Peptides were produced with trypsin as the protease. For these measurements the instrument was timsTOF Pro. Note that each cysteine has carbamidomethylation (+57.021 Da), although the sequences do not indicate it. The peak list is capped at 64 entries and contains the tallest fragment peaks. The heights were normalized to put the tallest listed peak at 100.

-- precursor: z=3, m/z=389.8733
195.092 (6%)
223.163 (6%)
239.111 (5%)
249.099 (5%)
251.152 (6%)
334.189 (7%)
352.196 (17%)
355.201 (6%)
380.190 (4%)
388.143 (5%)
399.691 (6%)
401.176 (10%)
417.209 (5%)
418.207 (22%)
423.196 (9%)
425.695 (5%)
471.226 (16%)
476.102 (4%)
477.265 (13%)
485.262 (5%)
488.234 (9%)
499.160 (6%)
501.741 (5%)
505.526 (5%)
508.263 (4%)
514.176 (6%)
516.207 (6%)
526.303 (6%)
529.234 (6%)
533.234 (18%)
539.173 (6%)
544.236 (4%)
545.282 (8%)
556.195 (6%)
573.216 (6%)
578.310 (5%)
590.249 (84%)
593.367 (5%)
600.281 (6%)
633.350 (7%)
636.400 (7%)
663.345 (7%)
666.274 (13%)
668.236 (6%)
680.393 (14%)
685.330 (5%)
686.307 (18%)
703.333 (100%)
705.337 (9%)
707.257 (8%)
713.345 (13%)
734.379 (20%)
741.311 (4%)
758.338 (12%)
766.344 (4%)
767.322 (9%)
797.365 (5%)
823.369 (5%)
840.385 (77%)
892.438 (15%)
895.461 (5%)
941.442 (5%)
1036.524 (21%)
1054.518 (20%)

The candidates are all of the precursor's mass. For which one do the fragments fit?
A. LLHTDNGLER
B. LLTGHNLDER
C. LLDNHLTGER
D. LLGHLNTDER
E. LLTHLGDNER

Which one? E, LLTHLGDNER.

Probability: 99%
Annotation:
internal TH: 239.111
internal LTH-H2O: 334.189
internal LTH: 352.196
y3-NH3: 401.176
y3: 418.207
internal HLGD: 423.196
y8^2+: 471.226
y4-NH3: 516.207
y4: 533.234
y5-NH3: 573.216
y5: 590.249
y6-H2O: 685.330
y6-NH3: 686.307
y6: 703.333
y7-NH3: 823.369
y7: 840.385
y8: 941.442
y9-H2O: 1036.524
y9: 1054.518